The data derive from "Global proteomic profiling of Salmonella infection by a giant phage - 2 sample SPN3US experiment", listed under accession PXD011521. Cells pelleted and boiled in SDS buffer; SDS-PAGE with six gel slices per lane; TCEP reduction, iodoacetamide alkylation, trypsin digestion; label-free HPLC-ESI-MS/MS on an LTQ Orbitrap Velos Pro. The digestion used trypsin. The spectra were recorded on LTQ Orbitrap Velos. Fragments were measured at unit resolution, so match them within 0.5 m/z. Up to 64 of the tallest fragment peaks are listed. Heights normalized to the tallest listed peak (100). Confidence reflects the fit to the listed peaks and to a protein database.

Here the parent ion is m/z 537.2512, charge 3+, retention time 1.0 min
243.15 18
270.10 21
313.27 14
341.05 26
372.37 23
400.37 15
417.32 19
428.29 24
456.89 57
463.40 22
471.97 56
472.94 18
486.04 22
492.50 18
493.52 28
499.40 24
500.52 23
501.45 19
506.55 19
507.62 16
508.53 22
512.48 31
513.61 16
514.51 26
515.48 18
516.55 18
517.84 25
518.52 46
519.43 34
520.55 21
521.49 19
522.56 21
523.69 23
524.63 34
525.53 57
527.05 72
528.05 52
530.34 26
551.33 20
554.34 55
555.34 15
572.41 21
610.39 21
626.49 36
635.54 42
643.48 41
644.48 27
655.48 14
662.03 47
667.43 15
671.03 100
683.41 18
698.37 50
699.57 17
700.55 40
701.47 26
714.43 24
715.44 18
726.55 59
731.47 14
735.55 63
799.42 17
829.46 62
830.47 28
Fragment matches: 554.34 -> y(4); 667.43 -> y(5); 493.52 -> y(8)++; 635.54 -> y(10)++; 671.03 -> y(11)++; 735.55 -> y(12)++; 270.10 -> b(3); 341.05 -> b(4); 313.27 -> b(6)++ or a(4); 726.55 -> b(7) or y(12)-H2O++; 555.34 -> y(4) isotope
Suggested sequence: (+26)-GGEAFHTGC(cam)IPFYK - 0.85
Modified residues: an acetaldehyde adduct on the N-terminus and carbamidomethylation on C9 | Monoisotopic mass: 1608.7395 Da | Mass error: -4.8 ppm | Intensity explained: 23% | Bonds covered: 6 of 13 | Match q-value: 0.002 | Observed mass: 1608.732 Da